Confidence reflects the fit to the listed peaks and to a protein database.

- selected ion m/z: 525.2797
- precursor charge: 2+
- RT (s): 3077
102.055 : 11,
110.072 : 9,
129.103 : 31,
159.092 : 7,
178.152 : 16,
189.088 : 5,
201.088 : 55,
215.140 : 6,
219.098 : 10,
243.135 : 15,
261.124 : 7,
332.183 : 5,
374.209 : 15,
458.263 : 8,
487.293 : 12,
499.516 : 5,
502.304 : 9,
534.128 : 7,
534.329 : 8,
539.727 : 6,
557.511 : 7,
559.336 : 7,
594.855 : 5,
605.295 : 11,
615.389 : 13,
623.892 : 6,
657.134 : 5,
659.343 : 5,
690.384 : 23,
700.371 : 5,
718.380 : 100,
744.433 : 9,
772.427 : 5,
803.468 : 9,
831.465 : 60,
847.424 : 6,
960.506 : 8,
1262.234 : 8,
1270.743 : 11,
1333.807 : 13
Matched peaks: {"219.098": "y2", "332.183": "y3", "605.295": "b5", "718.380": "b6", "831.465": "b7", "960.506": "b8", "201.088": "y2-H2O", "700.371": "b6-H2O", "189.088": "a2", "690.384": "a6", "803.468": "a7", "215.140": "int LE-CO", "243.135": "int LE", "261.124": "int PY", "374.209": "int PYI", "487.293": "int PYIL", "502.304": "int KPYI", "102.055": "imm(E)"}
Proposed peptides:
- SEKPYILEA | fairly confident, 85%
- TFQDIILEA | doubtful, 5%
More than one sequence is compatible with the scan.
Calculated mass: 1048.5441 Da; Precursor error: +0.7 ppm; Explained intensity: 65%; Backbone bonds with an ion: 4 of 8; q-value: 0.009; Protein: Armadillo repeat-containing X-linked protein 3 (ARMCX3, Q9UH62); Residues: 133-141; Taxon: Homo sapiens; Neutral mass: 1048.545 Da

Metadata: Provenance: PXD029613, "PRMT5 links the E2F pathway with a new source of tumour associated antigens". The sample analysed here came from Homo sapiens. Conditions of this sample: strain: HCT116; material: colon cancer cells. The peptides were measured without protease digestion. Measurements were performed with Orbitrap Fusion Lumos as the instrument.